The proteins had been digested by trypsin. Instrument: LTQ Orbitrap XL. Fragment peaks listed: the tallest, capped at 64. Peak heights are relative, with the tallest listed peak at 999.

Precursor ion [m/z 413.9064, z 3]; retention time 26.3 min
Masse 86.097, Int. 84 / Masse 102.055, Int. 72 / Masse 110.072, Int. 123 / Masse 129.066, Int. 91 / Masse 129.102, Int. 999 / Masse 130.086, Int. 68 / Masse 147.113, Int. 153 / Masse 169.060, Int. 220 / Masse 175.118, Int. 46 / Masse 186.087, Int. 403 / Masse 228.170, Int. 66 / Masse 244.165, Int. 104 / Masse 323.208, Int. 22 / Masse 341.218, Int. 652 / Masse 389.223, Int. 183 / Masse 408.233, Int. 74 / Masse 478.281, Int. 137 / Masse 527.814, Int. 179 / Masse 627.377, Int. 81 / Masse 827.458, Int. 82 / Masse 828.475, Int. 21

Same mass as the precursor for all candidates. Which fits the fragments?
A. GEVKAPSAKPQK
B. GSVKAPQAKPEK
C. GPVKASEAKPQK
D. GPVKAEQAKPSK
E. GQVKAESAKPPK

Result: E, GQVKAESAKPPK.

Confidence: high, 99%
Annotation: 102.055 is imm. E; 129.102 is y(1)-H2O; 130.086 is y(1)-NH3; 147.113 is y(1); 169.060 is b(2)-NH3; 186.087 is b(2); 228.170 is int VK; 244.165 is y(2); 323.208 is y(3)-H2O; 341.218 is y(3); 408.233 is p-NH3³⁺; 478.281 is y(9)²⁺; 527.814 is y(10)²⁺; 627.377 is y(6); 827.458 is y(8)